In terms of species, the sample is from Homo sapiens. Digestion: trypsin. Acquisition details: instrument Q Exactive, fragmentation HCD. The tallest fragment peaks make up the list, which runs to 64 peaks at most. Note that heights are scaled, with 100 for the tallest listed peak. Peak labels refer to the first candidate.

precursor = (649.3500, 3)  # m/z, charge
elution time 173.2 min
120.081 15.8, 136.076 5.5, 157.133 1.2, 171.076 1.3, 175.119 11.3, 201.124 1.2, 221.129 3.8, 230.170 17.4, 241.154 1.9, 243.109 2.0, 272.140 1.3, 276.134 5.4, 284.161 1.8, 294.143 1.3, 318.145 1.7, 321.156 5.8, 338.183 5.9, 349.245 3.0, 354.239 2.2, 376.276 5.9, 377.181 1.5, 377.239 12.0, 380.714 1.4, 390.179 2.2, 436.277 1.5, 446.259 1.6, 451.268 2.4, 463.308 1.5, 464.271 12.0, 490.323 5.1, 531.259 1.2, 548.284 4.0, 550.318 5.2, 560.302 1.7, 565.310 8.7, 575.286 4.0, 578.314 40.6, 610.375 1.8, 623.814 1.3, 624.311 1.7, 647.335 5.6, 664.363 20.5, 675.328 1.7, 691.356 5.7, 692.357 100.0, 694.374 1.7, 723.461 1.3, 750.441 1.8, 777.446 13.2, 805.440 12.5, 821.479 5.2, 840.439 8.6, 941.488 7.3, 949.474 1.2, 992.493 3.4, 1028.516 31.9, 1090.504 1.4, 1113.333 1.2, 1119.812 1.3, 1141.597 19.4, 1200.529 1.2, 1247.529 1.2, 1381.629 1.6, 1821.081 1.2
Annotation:
- 175.12: y1 +R
- 338.18: y2 +Y
- 451.27: y3 +L
- 565.31: y4 +N
- 840.44: y6 +FQ
- 941.49: y7 +T
- 1028.52: y8 +S
- 1141.60: y9 +I
- 377.24: b1 +(tmt)-F
- 464.27: b2 +S
- 578.31: b3 +N
- 692.36: b4 +N
- 805.44: b5 +I
- 321.16: y2-NH3
- 548.28: y4-NH3
- 446.26: b2-H2O
- 560.30: b3-H2O
- 675.33: b4-NH3
- 349.25: a1
- 436.28: a2
- 550.32: a3
- 664.36: a4
- 777.45: a5
- 201.12: IS internal
- 243.11: QN internal
- 276.13: FQ internal
- 377.18: TFQ internal
- 390.18: FQN internal
- 120.08: immonium F
- 136.08: immonium Y
- 230.17: intact tag
Potential peptides:
#1 (tmt)-FSNNIISTFQNLYR, secure, 99%
Modified residues: a TMT 6/10/11-plex tag on the N-terminus
Elemental formula: C86[13C]4H137N22[15N]O25
Cleavages seen: 12 of 13
Organism: Homo sapiens
Observed mass: 1945.028 Da
Order not fixed by the main ion series: F9-Q10